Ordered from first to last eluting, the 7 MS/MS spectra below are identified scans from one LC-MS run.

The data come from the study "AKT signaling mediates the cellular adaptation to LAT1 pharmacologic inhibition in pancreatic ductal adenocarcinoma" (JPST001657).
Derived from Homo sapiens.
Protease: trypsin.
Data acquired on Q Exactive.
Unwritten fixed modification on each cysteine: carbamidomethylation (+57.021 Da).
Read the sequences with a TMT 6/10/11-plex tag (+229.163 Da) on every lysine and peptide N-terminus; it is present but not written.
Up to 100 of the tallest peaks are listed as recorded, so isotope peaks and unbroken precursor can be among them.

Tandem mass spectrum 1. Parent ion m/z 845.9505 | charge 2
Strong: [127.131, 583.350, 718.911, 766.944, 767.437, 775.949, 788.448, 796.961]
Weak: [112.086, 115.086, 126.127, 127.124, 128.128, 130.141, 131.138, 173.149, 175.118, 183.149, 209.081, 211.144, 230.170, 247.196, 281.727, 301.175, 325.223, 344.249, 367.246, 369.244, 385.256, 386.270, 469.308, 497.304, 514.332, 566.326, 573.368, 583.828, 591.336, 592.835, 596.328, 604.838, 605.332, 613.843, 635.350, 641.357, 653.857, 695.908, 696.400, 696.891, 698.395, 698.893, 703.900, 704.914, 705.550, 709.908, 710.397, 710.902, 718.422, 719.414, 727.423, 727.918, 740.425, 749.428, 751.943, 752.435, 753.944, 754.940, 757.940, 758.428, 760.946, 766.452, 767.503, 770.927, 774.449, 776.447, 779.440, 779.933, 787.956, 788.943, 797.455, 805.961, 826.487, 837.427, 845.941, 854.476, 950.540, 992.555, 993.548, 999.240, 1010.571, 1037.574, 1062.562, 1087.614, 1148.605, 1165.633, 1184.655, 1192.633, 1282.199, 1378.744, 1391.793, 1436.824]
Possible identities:
* RQS(+79.97)PSPSTRPIR 0.95
Formula: C65[13C]4H121N23[15N]O23P
Theoretical neutral mass: 1689.8879 Da
Bonds covered: 6 of 11
What each peak is: b5-H3PO4+ = 767.437, prec-H3PO4++ = 796.961, b3-H3PO4+ = 583.350, tag reporter = 127.131, prec-H3PO4++ iso1 = 797.455, b1+ = 386.270, tag reporter = 126.127, tag reporter = 130.141, tag reporter = 127.124, tag reporter = 131.138, y1+ = 175.118, tag reporter = 128.128, y3+ = 385.256, whole tag = 230.170, immonium R-NH3 = 112.086, b9-H3PO4++ = 604.838, b2-NH3+ = 497.304, b11-H3PO4++ = 709.908, y9+ = 1010.571, y9-NH3+ = 993.548, b2+ = 514.332, y7+ = 826.487, y9-H2O+ = 992.555, y3-H2O+ = 367.246

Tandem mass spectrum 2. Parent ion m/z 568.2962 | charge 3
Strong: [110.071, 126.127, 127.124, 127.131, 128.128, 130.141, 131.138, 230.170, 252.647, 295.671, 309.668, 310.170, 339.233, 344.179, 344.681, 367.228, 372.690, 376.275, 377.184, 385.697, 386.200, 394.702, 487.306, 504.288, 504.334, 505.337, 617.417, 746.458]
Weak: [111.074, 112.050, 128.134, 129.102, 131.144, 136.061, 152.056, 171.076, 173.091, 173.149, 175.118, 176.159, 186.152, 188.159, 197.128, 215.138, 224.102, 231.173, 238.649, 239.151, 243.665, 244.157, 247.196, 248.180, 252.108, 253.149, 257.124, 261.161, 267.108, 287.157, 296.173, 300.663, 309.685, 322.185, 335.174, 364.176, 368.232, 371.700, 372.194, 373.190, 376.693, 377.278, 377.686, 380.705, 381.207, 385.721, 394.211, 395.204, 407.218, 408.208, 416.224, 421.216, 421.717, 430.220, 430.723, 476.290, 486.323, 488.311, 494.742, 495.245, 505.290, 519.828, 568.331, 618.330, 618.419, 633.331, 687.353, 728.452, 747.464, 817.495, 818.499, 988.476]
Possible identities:
* HHNS(+79.97)TAELQK 0.98
Formula: C64[13C]8H118N19[15N]2O24P
Theoretical neutral mass: 1701.8605 Da
Bonds covered: 8 of 9
What each peak is: tag reporter = 130.141, whole tag = 230.170, b1+ = 367.228, tag reporter = 127.124, y1+ = 376.275, tag reporter = 127.131, immonium H = 110.071, tag reporter = 131.138, y2+ = 504.334, b3++ = 309.668, b4-H3PO4++ = 344.179, tag reporter = 126.127, y3+ = 617.417, b2+ = 504.288, tag reporter = 128.128, b2++ = 252.647, b5-H3PO4++ = 394.702, y2-NH3+ = 487.306, b4-H3PO4++ iso1 = 344.681, y4+ = 746.458, a1+ = 339.233, b3++ iso1 = 310.170, y2+ iso1 = 505.337, b7-H3PO4++ = 494.742, b1+ iso1 = 368.232, y3+ iso1 = 618.419, a2+ = 476.290, y1+ iso1 = 377.278, b3+ = 618.330, internal HN = 252.108, y5+ = 817.495, b2++ iso1 = 253.149, whole tag iso1 = 231.173, b3-H2O++ = 300.663, b6-H3PO4++ = 430.220, b5-H3PO4++ iso1 = 395.204, b7-H3PO4++ iso1 = 495.245, b2+ iso1 = 505.290, y4-H2O+ = 728.452, tag reporter = 131.144, y2-H2O+ = 486.323, y2-NH3++ = 244.157, y2-NH3+ iso1 = 488.311, tag reporter = 128.134, y5+ iso1 = 818.499, y4+ iso1 = 747.464, b6-H3PO4++ iso1 = 430.723, internal TA = 173.091, b7-H3PO4+ = 988.476, immonium H iso1 = 111.074, b4-H3PO4+ = 687.353

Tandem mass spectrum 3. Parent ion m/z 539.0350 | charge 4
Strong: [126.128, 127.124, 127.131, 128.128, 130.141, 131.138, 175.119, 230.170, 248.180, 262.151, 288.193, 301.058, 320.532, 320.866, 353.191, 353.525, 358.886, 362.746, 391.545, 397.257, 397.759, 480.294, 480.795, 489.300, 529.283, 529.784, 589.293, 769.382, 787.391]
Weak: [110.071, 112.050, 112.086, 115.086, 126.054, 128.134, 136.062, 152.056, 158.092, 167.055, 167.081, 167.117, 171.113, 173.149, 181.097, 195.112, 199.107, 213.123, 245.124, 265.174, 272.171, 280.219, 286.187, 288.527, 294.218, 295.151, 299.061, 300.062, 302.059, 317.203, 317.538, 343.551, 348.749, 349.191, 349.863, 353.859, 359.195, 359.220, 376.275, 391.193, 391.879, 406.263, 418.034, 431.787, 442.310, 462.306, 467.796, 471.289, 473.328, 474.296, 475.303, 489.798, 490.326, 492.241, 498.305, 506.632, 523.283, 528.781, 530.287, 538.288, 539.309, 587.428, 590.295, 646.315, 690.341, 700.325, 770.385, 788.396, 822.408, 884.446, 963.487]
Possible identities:
* KHS(+79.97)PSPPPPTPTESR 0.90
* KHSPS(+79.97)PPPPTPTESR 0.05
The doubt is over which residue is modified.
Formula: C86[13C]8H152N23[15N]2O30P
Theoretical neutral mass: 2152.1084 Da
Bonds covered: 12 of 14
What each peak is (top candidate): b5-H2O++ = 529.283, b3-H3PO4++ = 397.257, tag reporter = 127.131, b5-H2O++ iso1 = 529.784, tag reporter = 126.128, tag reporter = 130.141, y5+ = 589.293, tag reporter = 131.138, b5-H3PO4++ = 489.300, tag reporter = 127.124, whole tag = 230.170, y2+ = 262.151, tag reporter = 128.128, b3-H3PO4++ iso1 = 397.759, y7+ = 787.391, y7-H2O+ = 769.382, y1+ = 175.119, b6+++ = 391.545, b2++ = 362.746, b5-H3PO4++ iso1 = 489.798, y4+ = 492.241, immonium H = 110.071, y5+ iso1 = 590.295, internal PT-H2O = 181.097, b6+++ iso1 = 391.879, internal PT-CO = 171.113, y5++ = 295.151, internal PP-CO = 167.117, y2-NH3+ = 245.124, y7-H2O+ iso1 = 770.385, y8+ = 884.446, b5-H2O++ iso2 = 530.287, y1-NH3+ = 158.092, b1+ = 587.428, y7+ iso1 = 788.396, internal PT = 199.107, b1++ = 294.218, immonium R-NH3 = 112.086, tag reporter = 128.134, internal PP = 195.112, y3+ = 391.193, b5+++ = 359.195, y6+ = 690.341, y9-H2O+ = 963.487

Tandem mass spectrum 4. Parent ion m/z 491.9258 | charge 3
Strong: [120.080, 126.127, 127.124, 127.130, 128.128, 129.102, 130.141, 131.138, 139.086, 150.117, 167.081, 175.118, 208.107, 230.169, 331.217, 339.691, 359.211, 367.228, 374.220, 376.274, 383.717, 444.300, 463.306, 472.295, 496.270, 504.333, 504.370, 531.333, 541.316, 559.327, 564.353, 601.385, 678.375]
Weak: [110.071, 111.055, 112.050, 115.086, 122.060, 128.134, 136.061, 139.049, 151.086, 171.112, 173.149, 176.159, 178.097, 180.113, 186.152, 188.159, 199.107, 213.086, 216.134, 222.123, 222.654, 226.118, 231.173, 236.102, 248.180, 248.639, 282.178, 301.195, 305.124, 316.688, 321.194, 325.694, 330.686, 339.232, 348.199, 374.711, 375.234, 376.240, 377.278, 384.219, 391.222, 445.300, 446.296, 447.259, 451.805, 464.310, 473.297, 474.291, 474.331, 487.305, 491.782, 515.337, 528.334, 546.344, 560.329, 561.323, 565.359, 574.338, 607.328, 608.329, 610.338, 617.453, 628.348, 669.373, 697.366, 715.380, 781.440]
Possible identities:
* EISSS(+79.97)PTSK 0.85
* EISS(+79.97)SPTSK 0.10
The doubt is over which residue is modified.
Formula: C54[13C]8H107N12[15N]2O24P
Theoretical neutral mass: 1472.7529 Da
Bonds covered: 6 of 8
What each peak is (top candidate): tag reporter = 127.130, whole tag = 230.169, tag reporter = 126.127, tag reporter = 130.141, tag reporter = 127.124, y2+ = 463.306, y1+ = 376.274, b3+ = 559.327, tag reporter = 131.138, b1+ = 359.211, b2+ = 472.295, y3+ = 564.353, tag reporter = 128.128, a2+ = 444.300, a1+ = 331.217, a3+ = 531.333, b3-H2O+ = 541.316, b5-H3PO4+ = 715.380, y1+ iso1 = 377.278, b4-H2O+ = 628.348, tag reporter = 128.134, whole tag iso1 = 231.173, b3+ iso1 = 560.329, y2+ iso1 = 464.310, b2+ iso1 = 473.297, y3+ iso1 = 565.359, a2+ iso1 = 445.300, y3-H2O+ = 546.344

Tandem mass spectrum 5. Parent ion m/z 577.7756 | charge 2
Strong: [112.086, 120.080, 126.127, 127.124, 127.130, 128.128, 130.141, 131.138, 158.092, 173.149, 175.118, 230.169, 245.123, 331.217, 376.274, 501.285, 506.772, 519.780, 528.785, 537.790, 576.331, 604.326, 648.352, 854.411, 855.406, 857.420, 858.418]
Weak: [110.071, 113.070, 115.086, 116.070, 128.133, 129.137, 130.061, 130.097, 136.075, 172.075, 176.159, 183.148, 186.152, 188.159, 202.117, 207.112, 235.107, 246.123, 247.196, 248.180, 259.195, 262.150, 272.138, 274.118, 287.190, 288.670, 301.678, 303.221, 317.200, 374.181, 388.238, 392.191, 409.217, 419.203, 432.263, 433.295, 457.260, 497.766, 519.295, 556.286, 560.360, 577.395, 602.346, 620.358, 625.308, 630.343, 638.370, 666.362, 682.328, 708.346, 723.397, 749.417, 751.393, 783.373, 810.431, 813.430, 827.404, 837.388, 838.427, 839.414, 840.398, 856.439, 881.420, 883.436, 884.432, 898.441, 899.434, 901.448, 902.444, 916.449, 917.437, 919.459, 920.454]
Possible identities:
* TTS(+79.97)FFSR 0.98
Formula: C46[13C]4H77N11[15N]O17P
Theoretical neutral mass: 1153.5372 Da
Bonds covered: 6 of 6
What each peak is: tag reporter = 127.130, tag reporter = 131.138, tag reporter = 130.141, tag reporter = 126.127, tag reporter = 127.124, immonium F = 120.080, whole tag = 230.169, tag reporter = 128.128, y1+ = 175.118, prec-H3PO4++ = 528.785, y1-NH3+ = 158.092, b4-H3PO4+ = 648.352, y2-NH3+ = 245.123, immonium R-NH3 = 112.086, b3-H3PO4+ = 501.285, b1+ = 331.217, y2+ = 262.150, y4+ = 556.286, a1+ = 303.221, y3-NH3+ = 392.191, y5-H3PO4+ = 625.308, y3+ = 409.217, b2+ = 432.263, tag reporter = 129.137, tag reporter = 128.133

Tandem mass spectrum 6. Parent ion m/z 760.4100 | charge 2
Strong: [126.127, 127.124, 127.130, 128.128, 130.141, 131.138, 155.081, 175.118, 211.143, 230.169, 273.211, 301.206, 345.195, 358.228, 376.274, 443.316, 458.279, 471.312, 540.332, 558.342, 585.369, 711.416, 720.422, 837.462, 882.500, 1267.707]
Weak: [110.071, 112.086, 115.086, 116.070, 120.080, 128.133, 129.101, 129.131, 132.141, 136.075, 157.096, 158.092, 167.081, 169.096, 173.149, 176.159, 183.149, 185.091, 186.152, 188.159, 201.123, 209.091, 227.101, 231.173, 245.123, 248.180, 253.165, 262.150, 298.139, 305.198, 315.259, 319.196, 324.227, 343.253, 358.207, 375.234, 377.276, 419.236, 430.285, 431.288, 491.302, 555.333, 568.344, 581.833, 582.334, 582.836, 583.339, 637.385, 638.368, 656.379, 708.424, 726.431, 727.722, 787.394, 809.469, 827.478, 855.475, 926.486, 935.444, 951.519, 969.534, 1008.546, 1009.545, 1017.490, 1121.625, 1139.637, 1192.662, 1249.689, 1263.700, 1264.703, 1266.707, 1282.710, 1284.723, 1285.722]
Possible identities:
* AGLS(+79.97)PAEPLLSR 0.99
Formula: C61[13C]4H112N16[15N]O22P
Theoretical neutral mass: 1518.8010 Da
Bonds covered: 8 of 11
What each peak is: tag reporter = 127.130, tag reporter = 130.141, tag reporter = 126.127, whole tag = 230.169, tag reporter = 127.124, tag reporter = 131.138, tag reporter = 128.128, y5+ = 585.369, prec-H3PO4++ = 711.416, b4-H3PO4+ = 540.332, y8+ = 882.500, y1+ = 175.118, b2+ = 358.228, b7-H3PO4+ = 837.462, b1+ = 301.206, a1+ = 273.211, b3+ = 471.312, a3+ = 443.316, y5-NH3+ = 568.344, tag reporter = 128.133, whole tag iso1 = 231.173, y11-H3PO4+ = 1121.625, y1-NH3+ = 158.092, immonium R-NH3 = 112.086, y9-H3PO4+ = 951.519, internal PLL = 324.227, b6-H3PO4+ = 708.424, b5-H3PO4+ = 637.385, y2-NH3+ = 245.123, y2+ = 262.150, internal PAE = 298.139, y3-NH3+ = 358.207, tag reporter = 129.131, tag reporter iso1 = 132.141, b7+ = 935.444, y3+ = 375.234

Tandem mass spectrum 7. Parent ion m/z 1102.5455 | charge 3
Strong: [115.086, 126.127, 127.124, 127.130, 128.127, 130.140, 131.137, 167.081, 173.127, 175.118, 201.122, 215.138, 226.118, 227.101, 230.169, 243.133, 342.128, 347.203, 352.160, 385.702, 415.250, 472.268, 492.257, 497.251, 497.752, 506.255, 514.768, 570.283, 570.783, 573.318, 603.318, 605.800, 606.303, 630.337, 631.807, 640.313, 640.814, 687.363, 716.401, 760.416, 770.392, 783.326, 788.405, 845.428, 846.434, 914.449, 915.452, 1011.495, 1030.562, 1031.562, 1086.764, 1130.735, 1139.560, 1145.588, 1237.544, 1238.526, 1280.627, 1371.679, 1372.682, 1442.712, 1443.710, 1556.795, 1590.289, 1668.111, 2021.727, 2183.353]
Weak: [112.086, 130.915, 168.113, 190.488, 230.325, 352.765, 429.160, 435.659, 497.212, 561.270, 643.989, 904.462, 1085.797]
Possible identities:
* GGAGTGGTGS(+79.97)PQASLEILAPEDSQVLQQATR 0.98
Formula: C132[13C]4H227N39[15N]O53P
Theoretical neutral mass: 3304.6139 Da
Bonds covered: 16 of 30
What each peak is: b10-H3PO4+ = 914.449, y12+ = 1371.679, y12+ iso1 = 1372.682, b8+ = 788.405, y9+ = 1030.562, tag reporter = 127.130, internal PED = 342.128, tag reporter = 126.127, internal PQ = 226.118, tag reporter = 130.140, tag reporter = 131.137, b10-H3PO4+ iso1 = 915.452, internal LE = 243.133, y5+ = 603.318, tag reporter = 127.124, tag reporter = 128.127, y13+ iso1 = 1443.710, b12-H3PO4+ = 1139.560, y13+ = 1442.712, b7+ = 687.363, internal SL = 201.122, b3+ = 415.250, whole tag = 230.169, y6+ = 716.401, internal PE = 227.101, b6+ = 630.337, y3+ = 347.203, y9+ iso1 = 1031.562, y10+ = 1145.588, b12+ = 1237.544, a8+ = 760.416, b5+ = 573.318, y1+ = 175.118, b8-H2O+ = 770.392, internal LE-CO = 215.138, b4+ = 472.268, b9+ = 845.428, b9+ iso1 = 846.434, internal SL-CO = 173.127, b11-H3PO4+ = 1011.495, immonium R-NH3 = 112.086, internal PEDS = 429.160